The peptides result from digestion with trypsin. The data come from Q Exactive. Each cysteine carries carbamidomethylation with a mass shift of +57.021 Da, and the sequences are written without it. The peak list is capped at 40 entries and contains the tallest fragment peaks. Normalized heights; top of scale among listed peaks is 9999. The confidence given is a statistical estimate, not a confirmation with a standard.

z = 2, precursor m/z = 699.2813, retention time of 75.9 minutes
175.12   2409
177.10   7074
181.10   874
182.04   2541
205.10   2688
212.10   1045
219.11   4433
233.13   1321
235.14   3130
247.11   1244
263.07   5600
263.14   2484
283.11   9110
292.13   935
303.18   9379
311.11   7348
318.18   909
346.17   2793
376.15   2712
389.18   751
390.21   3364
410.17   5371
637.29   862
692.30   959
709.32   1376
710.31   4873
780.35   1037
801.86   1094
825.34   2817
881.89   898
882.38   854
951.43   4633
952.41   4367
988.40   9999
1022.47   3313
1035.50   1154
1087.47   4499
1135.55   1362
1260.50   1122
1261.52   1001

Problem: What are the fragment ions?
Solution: 175.12 = y1; 303.18 = y2; 710.31 = y5; 825.34 = y6; 988.40 = y7; 1087.47 = y8; 311.11 = b2; 410.17 = b3; 692.30 = y5-H2O; 247.11 = b2-CH4SO; 346.17 = b3-CH4SO; 283.11 = a2; 235.14 = int YV-CO; 263.14 = int YV

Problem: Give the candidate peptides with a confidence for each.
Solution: M(ox)YVYDEYDQR (0.90)

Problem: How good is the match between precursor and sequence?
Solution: The error is -8.9 ppm, given a calculated m/z of 699.2875.

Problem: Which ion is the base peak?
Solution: m/z 988.40 is assigned as y7, that is, the last 7 residues (YDEYDQR), charge 1+.

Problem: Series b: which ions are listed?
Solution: b2 and b3.

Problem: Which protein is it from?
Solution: Sulfite reductase (cysI, Q9I2Q7), residues 1 to 10.